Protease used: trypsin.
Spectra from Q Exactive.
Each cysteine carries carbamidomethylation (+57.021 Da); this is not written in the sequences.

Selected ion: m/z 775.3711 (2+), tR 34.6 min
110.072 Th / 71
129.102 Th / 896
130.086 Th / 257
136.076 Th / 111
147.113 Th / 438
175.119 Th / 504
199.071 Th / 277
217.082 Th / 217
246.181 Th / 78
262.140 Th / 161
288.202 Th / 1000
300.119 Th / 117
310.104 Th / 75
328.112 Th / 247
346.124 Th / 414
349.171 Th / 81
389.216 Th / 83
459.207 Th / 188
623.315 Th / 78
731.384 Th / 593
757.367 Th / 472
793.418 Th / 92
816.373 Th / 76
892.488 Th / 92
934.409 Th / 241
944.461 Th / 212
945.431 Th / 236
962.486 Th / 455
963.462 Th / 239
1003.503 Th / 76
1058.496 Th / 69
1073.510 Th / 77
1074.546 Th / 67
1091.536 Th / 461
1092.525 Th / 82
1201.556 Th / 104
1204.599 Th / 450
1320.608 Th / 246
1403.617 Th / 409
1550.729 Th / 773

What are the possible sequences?
1. (+42.01)-SSELESLRQESDK (0.99)

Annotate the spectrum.
y1-H2O (129.102); y1-NH3 (130.086); y1 (147.113); b2-H2O (199.071); b2 (217.082); y2 (262.140); b3-H2O (328.112); b3 (346.124); y3 (349.171); b4 (459.207); b8 (944.461); y8 (962.486); y9-H2O (1073.510); y9 (1091.536); b10 (1201.556); y10 (1204.599); b12 (1403.617)

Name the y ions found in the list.
y1, y2, y3, y8, y9 and y10.

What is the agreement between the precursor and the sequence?
Computed m/z 775.3706, giving +0.6 ppm error.

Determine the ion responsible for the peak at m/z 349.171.
The ion y3 accounts for m/z 349.171: the last 3 residues (SDK), charge 1+.

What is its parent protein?
Guanine nucleotide-binding protein G(I)/G(S)/G(T) subunit beta-1 (410497, A0A7M7GQI4), residues 2 to 14.